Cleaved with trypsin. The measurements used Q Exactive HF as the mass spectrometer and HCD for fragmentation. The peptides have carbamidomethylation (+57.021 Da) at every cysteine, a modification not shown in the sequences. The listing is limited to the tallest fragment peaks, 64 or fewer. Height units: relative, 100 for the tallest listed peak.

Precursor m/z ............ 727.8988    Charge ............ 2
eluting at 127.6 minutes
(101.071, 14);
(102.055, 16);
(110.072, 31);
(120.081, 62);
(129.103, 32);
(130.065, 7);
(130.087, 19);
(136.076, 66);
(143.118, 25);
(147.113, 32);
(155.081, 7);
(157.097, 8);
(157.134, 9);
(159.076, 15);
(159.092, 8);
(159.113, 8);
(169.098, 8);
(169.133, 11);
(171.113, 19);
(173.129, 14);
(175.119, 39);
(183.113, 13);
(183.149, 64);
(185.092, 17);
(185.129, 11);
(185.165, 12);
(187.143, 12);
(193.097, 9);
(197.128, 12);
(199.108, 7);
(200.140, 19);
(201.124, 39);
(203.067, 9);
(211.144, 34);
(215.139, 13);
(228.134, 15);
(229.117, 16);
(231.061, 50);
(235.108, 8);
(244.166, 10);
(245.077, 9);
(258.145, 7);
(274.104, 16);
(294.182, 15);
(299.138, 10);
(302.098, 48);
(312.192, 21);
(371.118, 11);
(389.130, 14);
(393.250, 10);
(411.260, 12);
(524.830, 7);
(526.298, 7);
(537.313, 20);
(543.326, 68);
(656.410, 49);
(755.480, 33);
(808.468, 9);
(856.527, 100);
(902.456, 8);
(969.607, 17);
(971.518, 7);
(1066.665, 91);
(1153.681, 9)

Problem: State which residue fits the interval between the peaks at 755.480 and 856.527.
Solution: The gap comes to 101.047. The residue that fits is threonine (T), residue mass 101.048.

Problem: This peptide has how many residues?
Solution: 14 amino acid residues.

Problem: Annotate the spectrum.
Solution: {"y1 +R": 175.119, "y5": 543.326, "y6 +L": 656.410, "y7 +V": 755.480, "y8 +T": 856.527, "y9 +I": 969.607, "y10 +P": 1066.665, "b2 +DD": 231.061, "b3 +A": 302.098, "b4 +S": 389.130, "y5-NH3": 526.298, "y10-H2O++": 524.830, "b4-H2O": 371.118, "a2": 203.067, "a3": 274.104, "internal-AV-CO": 143.118, "internal-SP-CO": 157.097, "internal-AS": 159.076, "internal-AV": 171.113, "internal-TV-CO": 173.129, "internal-TV-H2O": 183.113, "internal-PI-CO": 183.149, "internal-SP": 185.092, "internal-IT-CO": 187.143, "internal-IT-H2O": 197.128, "internal-PT": 199.108, "internal-TV": 201.124, "internal-PI": 211.144, "internal-IT": 215.139, "internal-PIT-H2O": 294.182, "internal-PIT": 312.192, "internal-PITV": 411.260}

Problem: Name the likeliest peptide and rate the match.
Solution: DDASPITVLPTAVR
How sure: confident
Other possibilities: none close

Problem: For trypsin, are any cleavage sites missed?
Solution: No, none.

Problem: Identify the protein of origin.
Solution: Wsv136 (C38H2.3, Q7YX56, Caenorhabditis elegans), residues 82 to 95.

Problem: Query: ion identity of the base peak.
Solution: m/z 856.527 is assigned as y8, that is, the last 8 residues (TVLPTAVR), charge 1+.